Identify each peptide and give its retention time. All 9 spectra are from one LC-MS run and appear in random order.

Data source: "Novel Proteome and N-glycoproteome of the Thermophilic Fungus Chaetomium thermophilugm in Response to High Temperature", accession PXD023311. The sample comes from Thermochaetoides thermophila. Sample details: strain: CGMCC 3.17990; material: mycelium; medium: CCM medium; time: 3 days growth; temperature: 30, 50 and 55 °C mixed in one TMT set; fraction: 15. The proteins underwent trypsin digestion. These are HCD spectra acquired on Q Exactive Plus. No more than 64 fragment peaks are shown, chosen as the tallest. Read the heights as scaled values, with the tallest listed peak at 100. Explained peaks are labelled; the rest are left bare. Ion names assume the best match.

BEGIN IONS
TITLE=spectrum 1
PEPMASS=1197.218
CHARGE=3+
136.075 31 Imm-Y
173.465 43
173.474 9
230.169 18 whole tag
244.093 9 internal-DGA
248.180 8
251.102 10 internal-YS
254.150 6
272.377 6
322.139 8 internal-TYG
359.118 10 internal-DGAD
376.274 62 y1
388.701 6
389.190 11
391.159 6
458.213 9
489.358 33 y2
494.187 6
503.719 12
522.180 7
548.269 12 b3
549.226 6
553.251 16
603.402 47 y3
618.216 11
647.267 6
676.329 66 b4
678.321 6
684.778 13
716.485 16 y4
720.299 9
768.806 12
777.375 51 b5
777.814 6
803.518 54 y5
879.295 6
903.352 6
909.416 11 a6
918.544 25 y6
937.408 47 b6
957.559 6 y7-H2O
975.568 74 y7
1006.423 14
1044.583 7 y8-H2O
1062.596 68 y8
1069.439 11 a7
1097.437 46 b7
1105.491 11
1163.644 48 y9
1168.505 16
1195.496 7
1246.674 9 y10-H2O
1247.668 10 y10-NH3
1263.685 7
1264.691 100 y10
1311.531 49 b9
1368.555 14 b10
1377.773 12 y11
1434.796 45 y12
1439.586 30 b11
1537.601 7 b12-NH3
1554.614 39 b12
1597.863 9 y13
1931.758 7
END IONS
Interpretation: [TMT6plex]-SC[Carbamidomethyl]AQTC[Carbamidomethyl]C[Carbamidomethyl]VDGADYSSTYGITTSGDSLNLK[TMT6plex] (99%)
RT: 25.4 min

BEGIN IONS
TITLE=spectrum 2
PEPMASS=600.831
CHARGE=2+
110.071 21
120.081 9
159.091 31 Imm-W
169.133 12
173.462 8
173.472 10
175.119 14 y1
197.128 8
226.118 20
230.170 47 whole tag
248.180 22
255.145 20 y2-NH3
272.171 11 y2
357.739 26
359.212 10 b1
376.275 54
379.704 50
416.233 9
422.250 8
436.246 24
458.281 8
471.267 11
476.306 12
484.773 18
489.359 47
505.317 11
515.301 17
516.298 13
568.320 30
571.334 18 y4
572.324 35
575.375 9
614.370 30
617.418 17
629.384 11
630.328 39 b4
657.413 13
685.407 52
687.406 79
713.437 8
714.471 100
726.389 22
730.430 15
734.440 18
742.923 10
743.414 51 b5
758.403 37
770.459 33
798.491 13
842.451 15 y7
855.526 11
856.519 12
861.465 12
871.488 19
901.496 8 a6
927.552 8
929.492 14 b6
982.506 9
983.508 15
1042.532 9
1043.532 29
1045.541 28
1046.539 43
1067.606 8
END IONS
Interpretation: [TMT6plex]-EAAELWPR (99%)
RT: 22.2 min

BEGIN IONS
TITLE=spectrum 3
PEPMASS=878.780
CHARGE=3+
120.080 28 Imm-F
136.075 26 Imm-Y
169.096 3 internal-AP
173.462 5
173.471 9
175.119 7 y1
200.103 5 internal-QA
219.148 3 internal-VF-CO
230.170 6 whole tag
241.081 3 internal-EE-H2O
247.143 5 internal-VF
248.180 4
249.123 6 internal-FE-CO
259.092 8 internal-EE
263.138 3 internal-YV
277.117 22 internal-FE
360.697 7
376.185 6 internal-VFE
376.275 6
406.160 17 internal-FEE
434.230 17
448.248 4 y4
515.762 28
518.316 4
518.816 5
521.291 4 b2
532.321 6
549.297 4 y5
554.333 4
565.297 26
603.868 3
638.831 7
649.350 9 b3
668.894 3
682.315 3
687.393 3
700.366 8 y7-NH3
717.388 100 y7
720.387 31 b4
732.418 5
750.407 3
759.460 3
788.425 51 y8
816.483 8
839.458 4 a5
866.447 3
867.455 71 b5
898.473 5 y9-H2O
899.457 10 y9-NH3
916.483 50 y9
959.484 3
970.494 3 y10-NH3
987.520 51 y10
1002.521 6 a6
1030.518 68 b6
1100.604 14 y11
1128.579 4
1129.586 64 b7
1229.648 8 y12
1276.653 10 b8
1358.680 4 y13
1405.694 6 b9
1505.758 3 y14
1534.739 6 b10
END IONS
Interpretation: [TMT6plex]-YQQAFYVFEELAQAPATSSVR (99%)
RT: 35.1 min

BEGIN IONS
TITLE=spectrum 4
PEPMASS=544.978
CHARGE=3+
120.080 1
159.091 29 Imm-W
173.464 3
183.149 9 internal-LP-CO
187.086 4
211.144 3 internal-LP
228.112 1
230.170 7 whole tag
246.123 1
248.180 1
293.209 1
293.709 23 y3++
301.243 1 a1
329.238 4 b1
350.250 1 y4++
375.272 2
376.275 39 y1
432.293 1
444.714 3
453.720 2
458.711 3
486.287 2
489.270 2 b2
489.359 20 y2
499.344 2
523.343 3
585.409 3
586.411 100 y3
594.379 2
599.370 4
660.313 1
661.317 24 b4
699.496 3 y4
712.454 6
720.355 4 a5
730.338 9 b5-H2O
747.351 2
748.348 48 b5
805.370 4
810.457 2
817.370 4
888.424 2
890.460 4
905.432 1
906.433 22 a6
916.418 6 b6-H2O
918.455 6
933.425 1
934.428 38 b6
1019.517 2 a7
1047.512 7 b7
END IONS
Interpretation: [TMT6plex]-VC[Carbamidomethyl]GDSWLPIK[TMT6plex] (99%)
RT: 29.0 min

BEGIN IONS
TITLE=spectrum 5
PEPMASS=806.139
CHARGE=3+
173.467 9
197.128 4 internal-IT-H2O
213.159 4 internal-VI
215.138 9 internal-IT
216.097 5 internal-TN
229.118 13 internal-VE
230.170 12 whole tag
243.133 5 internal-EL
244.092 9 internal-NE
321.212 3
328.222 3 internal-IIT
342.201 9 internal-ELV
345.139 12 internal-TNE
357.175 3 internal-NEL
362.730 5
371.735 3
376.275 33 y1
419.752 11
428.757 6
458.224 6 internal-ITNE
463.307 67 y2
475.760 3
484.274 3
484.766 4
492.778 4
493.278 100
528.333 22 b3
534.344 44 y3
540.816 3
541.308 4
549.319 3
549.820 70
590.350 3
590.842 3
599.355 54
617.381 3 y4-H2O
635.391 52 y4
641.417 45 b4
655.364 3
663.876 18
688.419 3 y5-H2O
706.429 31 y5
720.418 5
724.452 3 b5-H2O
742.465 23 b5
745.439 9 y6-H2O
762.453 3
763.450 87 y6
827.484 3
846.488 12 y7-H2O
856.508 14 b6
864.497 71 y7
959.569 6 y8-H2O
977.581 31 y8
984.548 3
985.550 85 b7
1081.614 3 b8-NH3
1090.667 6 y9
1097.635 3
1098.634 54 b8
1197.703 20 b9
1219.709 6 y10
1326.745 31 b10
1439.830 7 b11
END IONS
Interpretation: [TMT6plex]-QAVITNELVEIITGATASK[TMT6plex] (99%)
RT: 36.6 min

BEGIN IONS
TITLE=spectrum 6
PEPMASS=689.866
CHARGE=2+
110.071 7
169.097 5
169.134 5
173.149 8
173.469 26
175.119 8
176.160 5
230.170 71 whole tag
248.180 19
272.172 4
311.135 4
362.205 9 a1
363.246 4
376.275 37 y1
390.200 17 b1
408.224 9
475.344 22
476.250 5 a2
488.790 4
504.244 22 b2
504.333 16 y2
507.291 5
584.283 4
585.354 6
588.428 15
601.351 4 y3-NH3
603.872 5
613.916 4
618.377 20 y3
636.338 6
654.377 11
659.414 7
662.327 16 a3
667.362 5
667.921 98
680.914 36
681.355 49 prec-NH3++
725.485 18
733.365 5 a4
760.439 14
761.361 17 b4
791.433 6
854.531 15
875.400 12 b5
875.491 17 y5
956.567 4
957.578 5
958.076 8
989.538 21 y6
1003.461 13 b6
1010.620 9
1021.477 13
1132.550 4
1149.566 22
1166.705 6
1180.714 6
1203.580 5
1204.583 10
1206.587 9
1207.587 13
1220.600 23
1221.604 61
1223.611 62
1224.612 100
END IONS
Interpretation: [TMT6plex]-C[Carbamidomethyl]NWANQK[TMT6plex] (99%)
RT: 14.7 min

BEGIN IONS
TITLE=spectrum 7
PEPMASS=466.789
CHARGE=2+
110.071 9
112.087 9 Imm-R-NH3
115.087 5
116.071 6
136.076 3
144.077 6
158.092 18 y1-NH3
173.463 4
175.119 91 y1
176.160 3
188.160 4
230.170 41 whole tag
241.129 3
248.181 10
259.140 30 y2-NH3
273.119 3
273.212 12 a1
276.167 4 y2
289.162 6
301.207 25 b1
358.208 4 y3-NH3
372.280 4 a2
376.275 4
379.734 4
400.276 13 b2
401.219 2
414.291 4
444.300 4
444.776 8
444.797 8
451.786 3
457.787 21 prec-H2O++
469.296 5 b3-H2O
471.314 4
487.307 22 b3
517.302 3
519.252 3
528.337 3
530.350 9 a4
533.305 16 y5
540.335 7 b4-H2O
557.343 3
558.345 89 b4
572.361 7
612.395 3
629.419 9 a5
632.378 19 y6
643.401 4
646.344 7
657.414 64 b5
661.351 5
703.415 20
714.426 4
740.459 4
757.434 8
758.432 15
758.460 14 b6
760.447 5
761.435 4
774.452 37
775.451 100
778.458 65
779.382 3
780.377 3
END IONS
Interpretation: [TMT6plex]-AVSAVTR (98%)
RT: 9.3 min

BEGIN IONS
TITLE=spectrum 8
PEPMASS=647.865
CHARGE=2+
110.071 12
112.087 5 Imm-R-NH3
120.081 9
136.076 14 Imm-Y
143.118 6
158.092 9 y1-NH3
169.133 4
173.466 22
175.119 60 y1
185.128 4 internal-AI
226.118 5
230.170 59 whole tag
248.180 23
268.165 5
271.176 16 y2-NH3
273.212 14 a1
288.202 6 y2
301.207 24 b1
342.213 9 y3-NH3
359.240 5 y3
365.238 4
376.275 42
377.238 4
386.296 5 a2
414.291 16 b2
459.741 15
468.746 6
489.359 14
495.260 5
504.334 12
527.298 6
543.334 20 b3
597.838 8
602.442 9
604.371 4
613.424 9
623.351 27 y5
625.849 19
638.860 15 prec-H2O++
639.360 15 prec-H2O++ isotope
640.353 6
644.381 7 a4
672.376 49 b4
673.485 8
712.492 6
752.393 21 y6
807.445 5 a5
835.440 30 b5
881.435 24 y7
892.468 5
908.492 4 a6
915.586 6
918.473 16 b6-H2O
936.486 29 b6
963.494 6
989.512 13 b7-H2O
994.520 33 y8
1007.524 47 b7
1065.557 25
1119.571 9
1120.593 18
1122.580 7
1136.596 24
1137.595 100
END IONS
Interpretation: [TMT6plex]-ALEEYTAIR (99%)
RT: 20.8 min

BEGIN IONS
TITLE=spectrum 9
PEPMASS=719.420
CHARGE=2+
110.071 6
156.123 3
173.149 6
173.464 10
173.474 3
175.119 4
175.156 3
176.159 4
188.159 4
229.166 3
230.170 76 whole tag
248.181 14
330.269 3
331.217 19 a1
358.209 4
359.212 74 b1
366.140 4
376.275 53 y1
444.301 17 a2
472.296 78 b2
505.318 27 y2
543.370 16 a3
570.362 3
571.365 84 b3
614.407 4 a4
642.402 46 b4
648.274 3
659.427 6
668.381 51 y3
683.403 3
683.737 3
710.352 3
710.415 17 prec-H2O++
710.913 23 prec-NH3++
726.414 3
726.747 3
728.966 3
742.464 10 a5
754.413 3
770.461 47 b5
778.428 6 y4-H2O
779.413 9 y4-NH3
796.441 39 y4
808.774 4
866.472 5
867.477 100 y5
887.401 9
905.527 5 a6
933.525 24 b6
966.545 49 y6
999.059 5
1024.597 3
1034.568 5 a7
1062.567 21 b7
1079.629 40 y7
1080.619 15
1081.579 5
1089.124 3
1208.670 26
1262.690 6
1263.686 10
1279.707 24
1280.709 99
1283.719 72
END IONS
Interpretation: [TMT6plex]-ELVAQYEK[TMT6plex] (99%)
RT: 19.1 min